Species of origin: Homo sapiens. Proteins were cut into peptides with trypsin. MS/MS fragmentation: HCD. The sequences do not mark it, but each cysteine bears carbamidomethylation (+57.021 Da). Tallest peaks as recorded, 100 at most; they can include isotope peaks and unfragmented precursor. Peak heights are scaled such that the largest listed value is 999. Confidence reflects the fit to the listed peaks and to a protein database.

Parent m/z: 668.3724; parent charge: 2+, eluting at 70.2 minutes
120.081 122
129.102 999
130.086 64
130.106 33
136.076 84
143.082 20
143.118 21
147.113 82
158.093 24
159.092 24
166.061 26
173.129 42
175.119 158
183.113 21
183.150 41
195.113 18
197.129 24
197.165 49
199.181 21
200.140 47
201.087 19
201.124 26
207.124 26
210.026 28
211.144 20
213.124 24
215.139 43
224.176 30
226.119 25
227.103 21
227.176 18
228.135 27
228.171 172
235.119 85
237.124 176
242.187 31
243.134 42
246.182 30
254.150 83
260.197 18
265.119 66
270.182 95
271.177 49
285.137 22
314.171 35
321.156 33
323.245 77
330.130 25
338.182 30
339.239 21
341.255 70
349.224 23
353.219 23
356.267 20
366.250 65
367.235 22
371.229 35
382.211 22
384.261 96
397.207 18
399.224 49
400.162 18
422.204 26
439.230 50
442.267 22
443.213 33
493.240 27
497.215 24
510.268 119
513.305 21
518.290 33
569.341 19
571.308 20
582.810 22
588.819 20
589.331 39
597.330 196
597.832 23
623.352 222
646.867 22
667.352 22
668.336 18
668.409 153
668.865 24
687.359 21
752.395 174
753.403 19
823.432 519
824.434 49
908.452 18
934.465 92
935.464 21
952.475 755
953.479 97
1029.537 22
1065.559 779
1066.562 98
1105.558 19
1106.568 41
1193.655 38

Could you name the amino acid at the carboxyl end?
Arginine, R.

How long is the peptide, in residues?
11 residues.

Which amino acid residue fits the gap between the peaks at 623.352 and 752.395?
Gap of 129.043 observed, consistent with residue mass 129.043 for glutamate (E).

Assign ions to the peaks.
* 175.119 = y1
* 338.182 = y2
* 439.230 = y3
* 510.268 = y4
* 623.352 = y5
* 752.395 = y6
* 823.432 = y7
* 952.475 = y8
* 1065.559 = y9
* 1193.655 = y10
* 597.330 = y10(2+)
* 143.082 = b1
* 271.177 = b2
* 384.261 = b3
* 513.305 = b4
* 158.093 = y1-17
* 321.156 = y2-17
* 422.204 = y3-17
* 493.240 = y4-17
* 934.465 = y8-18
* 588.819 = y10-17(2+)
* 254.150 = b2-17
* 366.250 = b3-18
* 367.235 = b3-17
* 356.267 = a3
* 201.087 = EA internal
* 215.139 = LE-28 internal
* 237.124 = TY-28 internal
* 242.187 = KL internal
* 243.134 = LE internal
* 265.119 = TY internal
* 314.171 = LEA internal
* 330.130 = EAE internal
* 353.219 = KLE-18 internal
* 371.229 = KLE internal
* 442.267 = KLEA internal
* 443.213 = LEAE internal
* 136.076 = Imm-Y
* 597.832 = y10(2+) M+1
* 753.403 = y6 M+1
* 824.434 = y7 M+1
* 935.464 = y8-18 M+1
* 953.479 = y8 M+1
* 1066.562 = y9 M+1

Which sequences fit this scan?
[+43.0058]-VKLEAEIATYR, 99%